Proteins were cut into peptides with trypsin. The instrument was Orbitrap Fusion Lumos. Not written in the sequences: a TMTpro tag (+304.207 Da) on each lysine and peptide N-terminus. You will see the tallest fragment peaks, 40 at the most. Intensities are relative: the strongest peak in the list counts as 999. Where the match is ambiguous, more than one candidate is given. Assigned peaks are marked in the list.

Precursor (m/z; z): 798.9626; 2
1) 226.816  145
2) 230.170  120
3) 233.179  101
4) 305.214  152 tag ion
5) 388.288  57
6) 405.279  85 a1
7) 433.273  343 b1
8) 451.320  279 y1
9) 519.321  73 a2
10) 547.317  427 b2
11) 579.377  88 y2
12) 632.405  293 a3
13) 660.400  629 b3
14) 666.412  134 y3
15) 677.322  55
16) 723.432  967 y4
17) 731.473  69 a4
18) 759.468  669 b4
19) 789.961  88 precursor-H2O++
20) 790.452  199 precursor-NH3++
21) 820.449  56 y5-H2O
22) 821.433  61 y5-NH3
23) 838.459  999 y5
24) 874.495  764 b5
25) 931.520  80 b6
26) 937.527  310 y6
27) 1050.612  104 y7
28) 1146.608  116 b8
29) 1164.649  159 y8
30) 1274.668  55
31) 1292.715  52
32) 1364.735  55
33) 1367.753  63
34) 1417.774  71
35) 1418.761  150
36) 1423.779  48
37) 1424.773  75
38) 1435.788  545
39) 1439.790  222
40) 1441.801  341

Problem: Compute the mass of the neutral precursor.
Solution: The m/z less the proton mass (1.00728), all multiplied by 2, is 1595.911 Da.

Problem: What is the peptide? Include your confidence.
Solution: QNIVN[+0.9840]GSQK
Reliability: 99%
Runners-up: none

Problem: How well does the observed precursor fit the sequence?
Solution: The deviation from the calculated m/z of 798.9637 is -1.4 ppm.

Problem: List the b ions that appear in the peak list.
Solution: b1, b2, b3, b4, b5, b6 and b8.

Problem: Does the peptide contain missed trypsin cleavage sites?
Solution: No missed sites.